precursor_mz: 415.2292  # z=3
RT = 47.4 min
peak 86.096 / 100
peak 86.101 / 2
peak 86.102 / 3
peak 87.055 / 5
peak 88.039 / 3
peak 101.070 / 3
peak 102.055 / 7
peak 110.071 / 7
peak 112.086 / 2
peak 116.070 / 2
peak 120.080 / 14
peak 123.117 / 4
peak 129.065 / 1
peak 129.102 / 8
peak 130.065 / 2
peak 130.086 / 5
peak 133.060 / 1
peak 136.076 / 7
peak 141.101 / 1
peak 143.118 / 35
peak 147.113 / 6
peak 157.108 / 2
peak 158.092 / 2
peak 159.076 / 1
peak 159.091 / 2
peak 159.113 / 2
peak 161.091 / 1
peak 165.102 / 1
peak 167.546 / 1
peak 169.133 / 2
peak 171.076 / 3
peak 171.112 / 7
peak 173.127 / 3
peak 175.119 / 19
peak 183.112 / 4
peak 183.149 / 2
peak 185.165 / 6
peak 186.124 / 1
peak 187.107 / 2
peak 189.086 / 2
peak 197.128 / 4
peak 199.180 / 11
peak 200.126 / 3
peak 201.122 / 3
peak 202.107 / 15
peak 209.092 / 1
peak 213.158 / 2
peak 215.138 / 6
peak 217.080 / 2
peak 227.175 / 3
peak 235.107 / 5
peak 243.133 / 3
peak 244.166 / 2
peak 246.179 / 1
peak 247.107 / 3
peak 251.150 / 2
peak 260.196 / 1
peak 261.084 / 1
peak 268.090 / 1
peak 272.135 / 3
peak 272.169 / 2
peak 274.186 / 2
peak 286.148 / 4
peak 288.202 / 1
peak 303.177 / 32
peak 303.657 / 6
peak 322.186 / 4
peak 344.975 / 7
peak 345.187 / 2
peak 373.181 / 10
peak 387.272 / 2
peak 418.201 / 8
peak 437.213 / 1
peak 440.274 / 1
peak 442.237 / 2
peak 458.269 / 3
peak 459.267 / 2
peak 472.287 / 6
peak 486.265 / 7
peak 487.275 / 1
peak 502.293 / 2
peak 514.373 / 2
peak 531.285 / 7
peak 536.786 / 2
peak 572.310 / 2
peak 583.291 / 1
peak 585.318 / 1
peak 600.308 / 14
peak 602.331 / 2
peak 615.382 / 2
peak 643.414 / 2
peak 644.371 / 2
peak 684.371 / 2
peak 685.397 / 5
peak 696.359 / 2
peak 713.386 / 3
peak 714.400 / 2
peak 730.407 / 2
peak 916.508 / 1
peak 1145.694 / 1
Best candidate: RDTINLLDQR (confident)
PTMs: none | Chemical formula: C51H90N18O18 | Precursor mass error: -1.8 ppm | Share of listed intensity explained: 52% | Backbone bonds with an ion: 8 of 9 | Taxon: Homo sapiens | Observed mass: 1242.666 Da
Annotation:
86.096: imm(L/I)
303.177: y2
175.119: y1
600.308: b5
199.180: internal LL-28
373.181: b3
418.201: y3
531.285: y4
486.265: b4
215.138: internal TI
685.397: a6
87.055: imm(N)
197.128: internal TI-18
286.148: y2-17
101.070: imm(Q)
272.135: b2
713.386: b6
227.175: internal LL
458.269: a4
88.039: imm(D)
644.371: y5
158.092: y1-17
217.080: internal DT
572.310: a5
345.187: a3
112.086: imm(R-17)
189.086: internal DT-28
696.359: b6-17
157.108: y1-18

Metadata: The study covers Caenorhabditis elegans and Homo sapiens. The enzyme used for digestion was trypsin. Instrument = Q Exactive HF; fragmentation = HCD.